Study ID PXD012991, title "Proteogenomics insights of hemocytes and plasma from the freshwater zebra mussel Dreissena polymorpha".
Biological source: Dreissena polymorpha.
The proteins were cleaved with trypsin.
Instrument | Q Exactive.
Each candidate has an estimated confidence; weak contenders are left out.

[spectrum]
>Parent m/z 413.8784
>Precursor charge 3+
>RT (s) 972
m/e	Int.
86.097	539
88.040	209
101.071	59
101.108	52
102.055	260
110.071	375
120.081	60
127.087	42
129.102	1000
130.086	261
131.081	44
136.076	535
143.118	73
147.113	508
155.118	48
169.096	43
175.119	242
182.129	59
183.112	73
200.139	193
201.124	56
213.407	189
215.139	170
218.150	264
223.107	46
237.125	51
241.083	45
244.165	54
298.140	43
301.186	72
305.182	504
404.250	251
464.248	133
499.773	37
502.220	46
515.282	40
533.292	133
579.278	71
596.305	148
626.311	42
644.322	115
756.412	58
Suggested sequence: KATYDQEVSAK (prob. 99%)
Modified residues: none
Chemical formula: C53H86N14O20
Share of listed intensity explained: 67%
Source protein: Band 7 domain-containing protein (DPMN_150656, A0A9D4FI36)
Protein positions: 221-231
Taxon: Dreissena polymorpha
Neutral mass: 1238.613 Da
Stretches of unproven order: K1-A2
Marked peaks:
m/z 88.040: imm. D
m/z 101.071: imm. Q
m/z 101.108: a1
m/z 102.055: imm. E
m/z 129.102: y1-H2O
m/z 130.086: y1-NH3
m/z 136.076: imm. Y
m/z 147.113: y1
m/z 182.129: b2-H2O
m/z 183.112: b2-NH3
m/z 200.139: b2
m/z 201.124: y2-NH3
m/z 218.150: y2
m/z 301.186: b3
m/z 305.182: y3
m/z 404.250: y4
m/z 464.248: b4
m/z 515.282: y5-H2O
m/z 533.292: y5
m/z 579.278: b5
m/z 644.322: y6-NH3